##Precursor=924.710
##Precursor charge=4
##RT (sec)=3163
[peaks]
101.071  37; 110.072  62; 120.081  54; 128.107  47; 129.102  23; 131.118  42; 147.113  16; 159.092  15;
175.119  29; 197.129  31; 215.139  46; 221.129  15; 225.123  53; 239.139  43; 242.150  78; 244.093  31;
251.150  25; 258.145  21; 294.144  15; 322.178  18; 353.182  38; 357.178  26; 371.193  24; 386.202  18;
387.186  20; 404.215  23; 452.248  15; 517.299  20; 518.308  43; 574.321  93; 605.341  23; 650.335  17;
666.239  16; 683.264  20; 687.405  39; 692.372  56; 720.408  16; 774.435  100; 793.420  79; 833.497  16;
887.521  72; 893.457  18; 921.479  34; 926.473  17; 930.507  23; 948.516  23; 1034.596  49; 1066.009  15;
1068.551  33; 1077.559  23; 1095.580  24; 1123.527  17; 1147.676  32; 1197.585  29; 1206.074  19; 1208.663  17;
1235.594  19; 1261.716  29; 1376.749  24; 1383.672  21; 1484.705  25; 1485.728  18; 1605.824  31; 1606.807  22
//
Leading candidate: ELQVLHIDFLNQDNAVSHHTWEFQTSSPVFR via the M+1 peak (0.50); else ELQVLHIDFLNQDN(+0.98)AVSHHTWEFQTSSPVFR (0.40)
Species: Homo sapiens
Matched peaks under the best match: 793.420 = y7, 242.150 = int(LQ), 110.072 = imm. H, 692.372 = y6, 120.081 = imm. F, 225.123 = b2-H2O, 215.139 = a2, 518.308 = y4, 353.182 = b3-H2O, 101.071 = imm. Q, 921.479 = y8, 1068.551 = y9, 244.093 = int(QD), 197.129 = int(PV), 175.119 = y1, 1197.585 = y10, 1484.705 = y12, 251.150 = int(LH), 1095.580 = b9, 371.193 = b3, 605.341 = y5, 948.516 = b8, 930.507 = b8-H2O, 1383.672 = y11, 258.145 = int(AVS), 1208.663 = b10, 720.408 = b6, 833.497 = b7, 452.248 = b4-H2O, 159.092 = imm. W

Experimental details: The sample is from Homo sapiens. Ejaculated human spermatozoa proteins fractionated and trypsin-digested; shotgun LC-MS/MS on Q Exactive instruments, with targeted LC-SRM and immunohistochemistry validation. Sample conditions: material: ejaculated spermatozoa. The digesting enzyme was trypsin. Fragmented by HCD.